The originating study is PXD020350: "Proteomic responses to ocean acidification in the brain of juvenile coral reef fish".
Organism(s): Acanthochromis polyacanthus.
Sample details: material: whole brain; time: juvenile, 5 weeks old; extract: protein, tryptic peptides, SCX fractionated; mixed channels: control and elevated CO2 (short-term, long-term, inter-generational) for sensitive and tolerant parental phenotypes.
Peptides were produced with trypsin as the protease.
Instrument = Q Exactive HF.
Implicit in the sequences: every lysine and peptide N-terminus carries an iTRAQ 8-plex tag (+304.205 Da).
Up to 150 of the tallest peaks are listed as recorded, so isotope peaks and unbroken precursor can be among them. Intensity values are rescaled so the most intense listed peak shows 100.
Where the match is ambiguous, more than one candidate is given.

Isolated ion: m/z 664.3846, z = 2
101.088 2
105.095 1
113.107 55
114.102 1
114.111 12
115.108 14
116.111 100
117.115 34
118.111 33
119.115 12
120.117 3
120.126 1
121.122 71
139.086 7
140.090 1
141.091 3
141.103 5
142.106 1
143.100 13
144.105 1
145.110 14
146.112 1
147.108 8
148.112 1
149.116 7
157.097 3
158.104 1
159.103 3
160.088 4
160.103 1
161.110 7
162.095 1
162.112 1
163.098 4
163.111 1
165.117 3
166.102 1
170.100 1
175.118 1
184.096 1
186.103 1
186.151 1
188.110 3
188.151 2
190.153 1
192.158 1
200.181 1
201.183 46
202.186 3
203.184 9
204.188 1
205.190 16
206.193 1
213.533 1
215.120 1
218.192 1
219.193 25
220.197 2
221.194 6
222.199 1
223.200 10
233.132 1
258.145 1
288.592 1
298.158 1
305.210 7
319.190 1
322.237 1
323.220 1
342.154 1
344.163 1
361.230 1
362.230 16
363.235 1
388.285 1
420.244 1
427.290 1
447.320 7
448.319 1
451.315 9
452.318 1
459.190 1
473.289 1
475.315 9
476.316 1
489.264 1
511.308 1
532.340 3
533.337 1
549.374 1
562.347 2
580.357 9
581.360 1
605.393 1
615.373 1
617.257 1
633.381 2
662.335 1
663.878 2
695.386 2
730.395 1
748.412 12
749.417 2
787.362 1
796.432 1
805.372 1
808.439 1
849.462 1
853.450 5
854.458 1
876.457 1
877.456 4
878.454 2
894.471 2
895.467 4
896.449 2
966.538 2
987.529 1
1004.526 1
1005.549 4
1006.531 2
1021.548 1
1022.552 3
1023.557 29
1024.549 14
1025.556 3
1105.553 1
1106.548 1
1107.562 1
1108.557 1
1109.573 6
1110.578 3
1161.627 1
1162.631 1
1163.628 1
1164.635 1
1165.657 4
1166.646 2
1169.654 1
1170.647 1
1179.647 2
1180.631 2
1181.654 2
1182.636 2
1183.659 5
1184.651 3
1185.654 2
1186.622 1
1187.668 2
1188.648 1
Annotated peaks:
- 451.315: y(1)
- 580.357: y(2)
- 695.386: y(3)
- 796.432: y(4)
- 853.450: y(5)
- 966.538: y(6)
- 362.230: b(1)
- 475.315: b(2)
- 532.340: b(3)
- 633.381: b(4)
- 748.412: b(5)
- 877.456: b(6)
- 562.347: y(2)-H2O
- 615.373: b(4)-H2O
- 730.395: b(5)-H2O
- 447.320: a(2)
- 605.393: a(4)
- 849.462: a(6)
- 305.210: whole tag
- 113.107: tag reporter
- 114.102: tag reporter
- 114.111: tag reporter
- 115.108: tag reporter
- 116.111: tag reporter
- 117.115: tag reporter
- 118.111: tag reporter
- 119.115: tag reporter
- 120.117: tag reporter
- 121.122: tag reporter
- 363.235: b(1) isotope
- 448.319: a(2) isotope
- 452.318: y(1) isotope
- 476.316: b(2) isotope
- 581.360: y(2) isotope
- 749.417: b(5) isotope
- 854.458: y(5) isotope
- 878.454: b(6) isotope
Best hit: GLGTDEK (prob. 0.99)
Mods: only the fixed ones | Molecular formula: C43[13C]14H98N14[15N]2O19 | Mass error: -4.4 ppm | Observed mass: 1326.755 Da | Stretches of unproven order: none